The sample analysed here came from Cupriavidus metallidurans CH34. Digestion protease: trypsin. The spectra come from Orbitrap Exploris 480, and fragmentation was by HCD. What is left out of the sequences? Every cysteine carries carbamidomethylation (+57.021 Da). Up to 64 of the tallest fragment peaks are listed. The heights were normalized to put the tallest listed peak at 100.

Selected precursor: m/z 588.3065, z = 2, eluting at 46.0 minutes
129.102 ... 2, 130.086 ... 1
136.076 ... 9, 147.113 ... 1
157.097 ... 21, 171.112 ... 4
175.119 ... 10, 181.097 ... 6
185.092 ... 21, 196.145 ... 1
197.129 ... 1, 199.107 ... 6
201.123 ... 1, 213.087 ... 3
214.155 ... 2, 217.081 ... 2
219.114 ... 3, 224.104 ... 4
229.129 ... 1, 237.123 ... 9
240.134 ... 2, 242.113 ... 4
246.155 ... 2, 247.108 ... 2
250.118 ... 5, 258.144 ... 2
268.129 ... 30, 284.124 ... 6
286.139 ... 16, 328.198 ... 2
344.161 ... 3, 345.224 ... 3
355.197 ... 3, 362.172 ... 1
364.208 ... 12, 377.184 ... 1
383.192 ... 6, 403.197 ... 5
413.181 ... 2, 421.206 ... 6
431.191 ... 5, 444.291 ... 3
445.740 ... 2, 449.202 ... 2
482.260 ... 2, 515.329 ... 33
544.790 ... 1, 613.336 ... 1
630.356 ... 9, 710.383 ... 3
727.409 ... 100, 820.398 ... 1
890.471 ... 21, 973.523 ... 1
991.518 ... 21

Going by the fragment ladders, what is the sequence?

Precursor m/z 588.3065 at 2+ works out to 1174.598 Da neutral mass.

Reading the y ions from the C-terminus, with water plus a proton (19.018) as the start:
y1 175.119: +156.101 = R
y2 246.155: +71.036 = A
y3 345.224: +99.069 = V
y4 444.291: +99.067 = V
y5 515.329: +71.038 = A
y6 630.356: +115.027 = D
y7 727.409: +97.053 = P
y8 890.471: +163.062 = Y
y9 991.518: +101.047 = T
Mass difference, last y ion to MH+: 184.09 = a gap that fits P + S (order open)

b-ion ladder, read starting at the N-terminus, from a single proton (1.007):
b2 185.092: +184.085 = a gap that fits P + S (order open)
b3 286.139: +101.047 = T
b4 449.202: +163.063 = Y

These steps get as far as [gap 184.085]TYPDAVVAR, leaving the gaps open.

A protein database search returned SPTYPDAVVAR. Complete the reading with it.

SP weighs 184.085, for the gap of 184.085.
Peptide mass: 1174.598 Da (calculated).

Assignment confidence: 99%
Ions assigned: [(136.08, "imm Y"), (157.10, "a2"), (171.11, "AV internal"), (175.12, "y1"), (181.10, "PT-H2O internal"), (185.09, "b2"), (199.11, "PT internal"), (213.09, "PD internal"), (229.13, "y2-NH3"), (246.16, "y2"), (258.14, "a3"), (268.13, "b3-H2O"), (284.12, "PDA internal"), (286.14, "b3"), (328.20, "y3-NH3"), (344.16, "PTY-H2O internal"), (345.22, "y3"), (362.17, "PTY internal"), (364.21, "y7^2+"), (383.19, "PDAV internal"), (421.21, "a4"), (431.19, "b4-H2O"), (444.29, "y4"), (445.74, "y8^2+"), (449.20, "b4"), (482.26, "PDAVV internal"), (515.33, "y5"), (544.79, "y10^2+"), (613.34, "y6-NH3"), (630.36, "y6"), (710.38, "y7-NH3"), (727.41, "y7"), (890.47, "y8"), (991.52, "y9")]